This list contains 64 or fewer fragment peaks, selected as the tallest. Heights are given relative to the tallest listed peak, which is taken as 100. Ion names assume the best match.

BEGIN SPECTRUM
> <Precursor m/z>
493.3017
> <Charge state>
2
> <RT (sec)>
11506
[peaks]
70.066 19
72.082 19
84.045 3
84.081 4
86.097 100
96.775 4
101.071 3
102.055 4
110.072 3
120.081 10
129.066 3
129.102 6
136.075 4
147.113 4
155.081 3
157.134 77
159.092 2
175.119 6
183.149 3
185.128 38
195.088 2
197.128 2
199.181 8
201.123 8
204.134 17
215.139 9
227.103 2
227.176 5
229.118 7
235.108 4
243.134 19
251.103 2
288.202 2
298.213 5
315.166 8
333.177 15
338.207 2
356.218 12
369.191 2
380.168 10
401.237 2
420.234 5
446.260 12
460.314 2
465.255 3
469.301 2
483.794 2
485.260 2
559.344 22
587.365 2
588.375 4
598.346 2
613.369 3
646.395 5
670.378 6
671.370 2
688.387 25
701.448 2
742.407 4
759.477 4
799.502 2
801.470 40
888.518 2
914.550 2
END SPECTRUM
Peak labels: 147.113 = y1 | 204.134 = y2 | 333.177 = y3 | 446.260 = y4 | 559.344 = y5 | 688.387 = y6 | 801.470 = y7 | 401.237 = y7 2+ | 914.550 = y8 | 185.128 = b2 | 298.213 = b3 | 129.102 = y1-H2O | 315.166 = y3-H2O | 670.378 = y6-H2O | 157.134 = a2 | 199.181 = int LL-CO | 215.139 = int LE-CO | 227.176 = int LL | 243.134 = int LE | 338.207 = int LLE-H2O | 356.218 = int LLE | 469.301 = int LLEL | 485.260 = int ELLE | 84.045 = imm E-H2O | 84.081 = imm K-NH3 | 86.097 = imm L/I | 102.055 = imm E
Peptide: ALLELLEGK [high]
PTMs: none
Molecular formula: C45H80N10O14
Theoretical neutral mass: 984.5855 Da
Precursor mass error: +3.3 ppm
Share of listed intensity explained: 73%
Bonds covered: 8 of 8
Precursor neutral mass: 984.589 Da
Cleavage: one end was not made by the enzyme

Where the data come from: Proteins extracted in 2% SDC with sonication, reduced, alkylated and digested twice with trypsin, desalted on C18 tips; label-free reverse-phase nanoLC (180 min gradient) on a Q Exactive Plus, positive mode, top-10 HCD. Recorded for this sample: organism: Synechococcus; treatment: cyanophage infection. Enzymatic digestion was performed using trypsin. Acquired with HCD fragmentation.